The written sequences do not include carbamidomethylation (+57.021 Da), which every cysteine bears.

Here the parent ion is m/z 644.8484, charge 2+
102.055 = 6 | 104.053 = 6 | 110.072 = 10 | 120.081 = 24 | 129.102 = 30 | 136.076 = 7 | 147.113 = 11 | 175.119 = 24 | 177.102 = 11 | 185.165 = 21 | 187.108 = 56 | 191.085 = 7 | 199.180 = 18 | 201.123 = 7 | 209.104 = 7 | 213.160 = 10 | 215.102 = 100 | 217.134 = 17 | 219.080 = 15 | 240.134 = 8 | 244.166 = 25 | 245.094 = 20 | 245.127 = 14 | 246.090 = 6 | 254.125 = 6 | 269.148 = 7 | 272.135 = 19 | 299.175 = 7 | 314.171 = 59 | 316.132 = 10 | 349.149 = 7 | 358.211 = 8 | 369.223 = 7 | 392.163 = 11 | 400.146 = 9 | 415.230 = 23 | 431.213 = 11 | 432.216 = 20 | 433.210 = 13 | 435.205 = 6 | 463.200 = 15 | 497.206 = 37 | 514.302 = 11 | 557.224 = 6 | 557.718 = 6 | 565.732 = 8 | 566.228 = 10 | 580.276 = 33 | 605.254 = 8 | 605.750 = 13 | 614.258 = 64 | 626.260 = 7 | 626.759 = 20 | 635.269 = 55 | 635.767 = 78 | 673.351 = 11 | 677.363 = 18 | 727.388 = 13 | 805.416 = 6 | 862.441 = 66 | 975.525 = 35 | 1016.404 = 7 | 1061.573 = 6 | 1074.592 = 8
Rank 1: DVVLGQYVGNPK, probability 99%
PTMs: none | Calculated mass: 1287.6823 Da | Share of listed intensity explained: 38% | Bonds covered: 10 of 11 | Protein: Glucose-6-phosphate 1-dehydrogenase (PSYICH_LOCUS4146, A0A9P0CN54) | Protein's organism: Psylliodes chrysocephalus | Observed mass: 1287.682 Da
Annotation: y1 at 147.113, y2 at 244.166, y3 at 358.211, y4 at 415.230, y5 at 514.302, y6 at 677.363, y7 at 805.416, y8 at 862.441, y9 at 975.525, y10 at 1074.592, b2 at 215.102, b3 at 314.171, y1-H2O at 129.102, a2 at 187.108, internal-GQY at 349.149, imm(Y) at 136.076

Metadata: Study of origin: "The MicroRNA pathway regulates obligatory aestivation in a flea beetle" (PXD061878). The sample originates from Psylliodes chrysocephalus. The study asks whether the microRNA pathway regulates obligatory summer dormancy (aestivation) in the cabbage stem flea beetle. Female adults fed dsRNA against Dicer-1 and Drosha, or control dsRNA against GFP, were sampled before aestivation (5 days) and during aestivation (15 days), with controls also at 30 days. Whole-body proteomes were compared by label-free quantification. Sample details: material: whole body, adult females (pool of 4). Protein digestion was performed with trypsin. Acquisition details: instrument Q Exactive, fragmentation HCD.